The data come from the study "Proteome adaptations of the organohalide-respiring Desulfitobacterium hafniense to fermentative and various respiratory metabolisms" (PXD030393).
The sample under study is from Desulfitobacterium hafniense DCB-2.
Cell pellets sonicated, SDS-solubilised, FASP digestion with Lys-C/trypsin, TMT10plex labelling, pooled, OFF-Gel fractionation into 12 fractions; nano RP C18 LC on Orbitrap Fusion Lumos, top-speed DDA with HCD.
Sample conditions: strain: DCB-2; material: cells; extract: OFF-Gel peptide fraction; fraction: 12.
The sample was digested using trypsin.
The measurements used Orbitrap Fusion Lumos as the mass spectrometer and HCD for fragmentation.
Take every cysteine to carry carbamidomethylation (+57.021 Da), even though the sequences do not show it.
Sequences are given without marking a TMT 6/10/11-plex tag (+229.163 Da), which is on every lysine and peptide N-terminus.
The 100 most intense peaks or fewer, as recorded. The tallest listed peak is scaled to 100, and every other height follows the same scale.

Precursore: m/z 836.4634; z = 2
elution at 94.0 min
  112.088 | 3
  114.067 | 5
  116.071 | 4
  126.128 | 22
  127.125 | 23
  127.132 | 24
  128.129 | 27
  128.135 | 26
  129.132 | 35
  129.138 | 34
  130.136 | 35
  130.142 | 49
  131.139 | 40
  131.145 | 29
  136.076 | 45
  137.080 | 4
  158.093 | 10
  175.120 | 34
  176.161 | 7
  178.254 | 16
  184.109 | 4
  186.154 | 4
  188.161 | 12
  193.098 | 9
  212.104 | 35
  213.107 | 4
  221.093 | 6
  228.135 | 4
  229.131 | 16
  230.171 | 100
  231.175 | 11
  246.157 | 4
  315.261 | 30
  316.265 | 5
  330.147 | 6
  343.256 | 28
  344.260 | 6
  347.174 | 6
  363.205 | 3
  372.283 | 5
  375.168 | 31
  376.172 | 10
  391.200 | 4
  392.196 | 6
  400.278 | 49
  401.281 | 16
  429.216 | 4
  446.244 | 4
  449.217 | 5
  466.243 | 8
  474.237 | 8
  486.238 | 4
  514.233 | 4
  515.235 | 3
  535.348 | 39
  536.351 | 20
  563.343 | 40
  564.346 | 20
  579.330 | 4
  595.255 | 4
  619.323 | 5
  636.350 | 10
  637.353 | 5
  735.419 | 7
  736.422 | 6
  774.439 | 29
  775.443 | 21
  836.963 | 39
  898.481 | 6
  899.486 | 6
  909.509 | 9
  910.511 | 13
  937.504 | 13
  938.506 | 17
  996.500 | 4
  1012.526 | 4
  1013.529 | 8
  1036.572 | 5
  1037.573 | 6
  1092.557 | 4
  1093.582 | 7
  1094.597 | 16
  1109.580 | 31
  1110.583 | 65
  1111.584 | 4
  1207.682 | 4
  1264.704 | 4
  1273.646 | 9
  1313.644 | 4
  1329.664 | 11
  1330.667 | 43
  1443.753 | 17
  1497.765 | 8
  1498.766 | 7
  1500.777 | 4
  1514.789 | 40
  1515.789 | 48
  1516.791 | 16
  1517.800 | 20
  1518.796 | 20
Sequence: LGYPNYVGLGYAR
Match confidence: 0.99
Also possible: none
Modifications: only the fixed ones
Formula: C76[13C]4H119N18[15N]O20
Calculated monoisotopic mass: 1670.8983 Da
Explained intensity: 70%
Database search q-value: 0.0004
Source protein: Oligoendopeptidase, M3 family (Dhaf_2943, B8FYP3)
Taxon: Desulfitobacterium hafniense
Precursor neutral mass: 1670.912 Da
Residues the ladder does not order: G10-Y11
Peaks accounted for: 230.171: cleaved tag | 130.142: tag reporter | 400.278: b2 | 136.076: Imm-Y | 131.139: tag reporter | 563.343: b3 | 535.348: a3 | 129.132: tag reporter | 212.104: int(PN) | 130.136: tag reporter | 129.138: tag reporter | 175.120: y1 | 375.168: int(YPN) | 1109.580: y10 | 315.261: a1 | 131.145: tag reporter | 774.439: b5 | 343.256: b1 | 128.129: tag reporter | 128.135: tag reporter | 127.132: tag reporter | 127.125: tag reporter | 126.128: tag reporter | 775.443: b5 13C | 536.351: a3 13C | 564.346: b3 13C | 229.131: y2-NH3 | 401.281: b2 13C | 937.504: b6 | 1329.664: y12 | 231.175: cleaved tag 13C | 376.172: int(YPN) 13C | 158.093: y1-NH3 | 636.350: y6 | 193.098: int(GY-CO) | 909.509: a6 | 474.237: int(PNYV) | 466.243: y4 | 735.419: y7 | 392.196: y3-NH3 | 1037.573: b7 13C | 898.481: y8 | 899.486: y8 13C | 344.260: b1 13C | 736.422: y7 13C | 221.093: int(GY) | 637.353: y6 13C | 619.323: y6-NH3 | 1036.572: b7 | 316.265: a1 13C | 372.283: a2 | 449.217: y4-NH3 | 246.157: y2 | 579.330: y5 | 1012.526: y9 | 213.107: int(PN) 13C | 184.109: int(PN-CO) | 137.080: Imm-Y 13C | 228.135: int(GLG) | 1092.557: y10-NH3 | 391.200: int(GLGY) | 112.088: Imm-R-NH3